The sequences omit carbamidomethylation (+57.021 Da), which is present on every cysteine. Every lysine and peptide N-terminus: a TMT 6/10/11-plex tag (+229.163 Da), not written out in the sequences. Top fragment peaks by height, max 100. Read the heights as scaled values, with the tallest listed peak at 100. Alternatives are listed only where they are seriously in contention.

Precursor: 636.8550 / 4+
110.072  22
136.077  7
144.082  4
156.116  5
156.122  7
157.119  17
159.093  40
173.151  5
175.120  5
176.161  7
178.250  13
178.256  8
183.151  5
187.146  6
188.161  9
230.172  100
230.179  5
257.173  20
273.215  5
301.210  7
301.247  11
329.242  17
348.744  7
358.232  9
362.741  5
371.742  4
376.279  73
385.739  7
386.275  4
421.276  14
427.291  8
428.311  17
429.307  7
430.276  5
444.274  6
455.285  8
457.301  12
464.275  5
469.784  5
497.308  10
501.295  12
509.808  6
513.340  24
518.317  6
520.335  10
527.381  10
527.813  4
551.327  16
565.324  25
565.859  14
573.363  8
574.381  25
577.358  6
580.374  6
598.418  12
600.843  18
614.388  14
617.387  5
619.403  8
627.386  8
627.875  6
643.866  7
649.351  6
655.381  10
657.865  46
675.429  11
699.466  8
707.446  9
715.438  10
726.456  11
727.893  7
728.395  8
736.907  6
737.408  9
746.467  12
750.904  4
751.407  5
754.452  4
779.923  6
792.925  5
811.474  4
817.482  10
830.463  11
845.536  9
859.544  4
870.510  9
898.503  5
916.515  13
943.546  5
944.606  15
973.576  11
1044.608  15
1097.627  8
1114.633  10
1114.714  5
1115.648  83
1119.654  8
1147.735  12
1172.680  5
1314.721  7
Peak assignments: {"376.279": "y1", "513.340": "y2", "257.173": "y2^2", "614.388": "y3", "715.438": "y4", "830.463": "y5", "943.546": "y6", "386.275": "b1", "362.741": "b4^2", "444.274": "b5^2", "501.295": "b6^2", "565.324": "b7^2", "600.843": "b8^2", "1314.721": "b9", "657.865": "b9^2", "750.904": "b10^2", "497.308": "b2-NH3", "707.446": "b4-NH3", "870.510": "b5-NH3", "649.351": "b9-NH3^2", "792.925": "b11-NH3^2", "110.072": "immonium H", "136.077": "immonium Y", "159.093": "immonium W", "230.172": "whole tag", "751.407": "b10^2 iso1"}
Call: RQPIYNQANWTIDTTHK
Estimated probability: 99%
Mods: only the fixed ones | Molecular formula: C108[13C]8H180N30[15N]2O32 | Monoisotopic mass: 2543.3650 Da | Precursor error: +10.1 ppm | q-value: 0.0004 | Protein: Shikimate kinase (aroK, B8FQ91) | Residues: 167-183 | Taxon: Desulfitobacterium hafniense | Order taken from the database: Q2-I4

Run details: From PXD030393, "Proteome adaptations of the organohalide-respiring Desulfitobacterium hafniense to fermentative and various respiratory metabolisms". The material is from Desulfitobacterium hafniense DCB-2. Sample conditions: strain: DCB-2; material: cells; extract: OFF-Gel peptide fraction; fraction: 12. Proteolytic enzyme: trypsin. MS/MS on Orbitrap Fusion Lumos, fragmentation by HCD.